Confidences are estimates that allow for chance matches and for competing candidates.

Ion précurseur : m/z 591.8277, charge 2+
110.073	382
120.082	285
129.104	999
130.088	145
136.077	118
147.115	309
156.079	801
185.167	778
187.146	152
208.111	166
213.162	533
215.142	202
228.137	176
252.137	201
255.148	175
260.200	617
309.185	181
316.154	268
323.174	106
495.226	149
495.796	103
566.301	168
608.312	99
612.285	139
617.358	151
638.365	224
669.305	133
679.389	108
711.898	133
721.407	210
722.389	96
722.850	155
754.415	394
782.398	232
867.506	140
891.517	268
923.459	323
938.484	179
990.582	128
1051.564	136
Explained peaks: 147.115 y1 +K, 260.200 y2 +L, 617.358 y5 +IED, 309.185 y5^2, 754.415 y6 +H, 867.506 y7 +L, 316.154 b3 +SDI, 566.301 b5 +LH, 679.389 b6 +I, 923.459 b8 +ED, 129.104 y1-H2O, 130.088 y1-NH3, 495.226 HIED internal, 110.073 imm H
Proposed peptide: SDILHIEDLK
Confidence: 99%
Modified residues: none
Theoretical neutral mass: 1181.6292 Da
Cleavages seen: 6 of 9
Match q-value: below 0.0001

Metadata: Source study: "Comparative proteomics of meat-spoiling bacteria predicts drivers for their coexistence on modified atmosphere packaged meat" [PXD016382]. Conditions of this sample: material: bacterial cells; medium: meat simulation medium; time: exponential growth phase. The peptides result from digestion with trypsin. The fragmentation method was HCD, and the measurements were made on Q Exactive HF-X.